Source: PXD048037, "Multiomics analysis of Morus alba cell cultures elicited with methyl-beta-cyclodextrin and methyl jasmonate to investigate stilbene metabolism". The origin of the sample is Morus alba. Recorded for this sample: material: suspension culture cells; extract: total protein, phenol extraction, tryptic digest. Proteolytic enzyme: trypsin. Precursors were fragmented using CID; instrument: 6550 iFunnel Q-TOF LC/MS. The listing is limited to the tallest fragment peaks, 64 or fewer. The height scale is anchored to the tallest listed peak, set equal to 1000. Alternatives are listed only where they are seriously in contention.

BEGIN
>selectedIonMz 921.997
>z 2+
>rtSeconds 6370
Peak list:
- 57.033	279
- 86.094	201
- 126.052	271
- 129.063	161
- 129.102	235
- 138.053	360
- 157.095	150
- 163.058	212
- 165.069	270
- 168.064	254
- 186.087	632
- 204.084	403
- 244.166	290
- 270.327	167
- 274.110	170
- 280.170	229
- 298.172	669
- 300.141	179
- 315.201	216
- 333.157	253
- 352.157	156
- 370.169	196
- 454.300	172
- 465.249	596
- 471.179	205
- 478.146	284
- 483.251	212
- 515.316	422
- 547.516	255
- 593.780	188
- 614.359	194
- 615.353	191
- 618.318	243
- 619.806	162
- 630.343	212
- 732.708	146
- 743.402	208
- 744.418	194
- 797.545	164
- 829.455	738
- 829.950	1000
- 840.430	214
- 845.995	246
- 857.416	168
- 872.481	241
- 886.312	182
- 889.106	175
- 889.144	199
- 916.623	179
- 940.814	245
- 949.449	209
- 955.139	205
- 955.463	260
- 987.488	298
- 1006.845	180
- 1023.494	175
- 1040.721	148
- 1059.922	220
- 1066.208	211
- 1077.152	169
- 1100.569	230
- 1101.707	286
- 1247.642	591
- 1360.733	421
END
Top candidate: NAPSIIFIDELDSIAPK 50%; or NAPSIIFIDEIDSIAPK 50%
Mass alone cannot separate the I and L versions.
Annotation, taking the likeliest candidate:
- 829.950: y15++ 13C
- 829.455: y15++
- 298.172: y3-NH3
- 186.087: b2
- 465.249: b5-H2O
- 1247.642: y11
- 515.316: y5
- 1360.733: y12
- 987.488: y9
- 244.166: y2
- 872.481: y8
- 129.102: y1-H2O
- 1100.569: b10
- 315.201: y3
- 483.251: b5
- 630.343: y6
- 743.402: b7
- 86.094: immonium L/I
- 370.169: b4
- 352.157: b4-H2O